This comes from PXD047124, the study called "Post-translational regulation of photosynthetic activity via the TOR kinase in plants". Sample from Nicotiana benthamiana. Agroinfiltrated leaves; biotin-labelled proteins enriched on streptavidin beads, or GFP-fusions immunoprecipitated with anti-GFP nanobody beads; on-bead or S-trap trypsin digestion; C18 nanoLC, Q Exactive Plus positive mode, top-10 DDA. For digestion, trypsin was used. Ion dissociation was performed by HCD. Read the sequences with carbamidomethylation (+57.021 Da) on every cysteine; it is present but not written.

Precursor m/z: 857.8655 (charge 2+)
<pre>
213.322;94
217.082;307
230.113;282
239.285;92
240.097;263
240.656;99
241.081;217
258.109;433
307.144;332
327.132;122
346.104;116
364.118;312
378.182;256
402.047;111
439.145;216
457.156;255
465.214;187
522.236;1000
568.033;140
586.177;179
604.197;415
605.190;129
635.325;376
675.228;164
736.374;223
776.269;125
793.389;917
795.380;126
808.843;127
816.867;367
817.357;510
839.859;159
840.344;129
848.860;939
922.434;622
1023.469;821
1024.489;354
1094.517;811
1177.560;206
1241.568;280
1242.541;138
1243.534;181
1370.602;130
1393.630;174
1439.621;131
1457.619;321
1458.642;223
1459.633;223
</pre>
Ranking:
- QESEM[Oxidation]ATEGTLGSACK	75%
- something else	25%
What each peak is: 522.236 y(5); 848.860 p-H2O++; 793.389 y(8); 1023.469 y(10); 1094.517 y(11); 922.434 y(9); 258.109 b(2); 604.197 b(5)-NH3; 635.325 y(6); 307.144 y(2); 1457.619 y(14); 364.118 int(SEM[Oxidation]); 217.082 int(ES); 230.113 a(2); 1241.568 y(12); 240.097 b(2)-H2O; 378.182 y(3); 457.156 b(4)-NH3; 736.374 y(7); 241.081 b(2)-NH3; 1177.560 y(12)-CH4SO; 465.214 y(4); 1393.630 y(14)-CH4SO; 675.228 b(6)-NH3; 1439.621 y(14)-H2O; 1370.602 y(13); 776.269 b(7)-NH3; 327.132 b(3)-H2O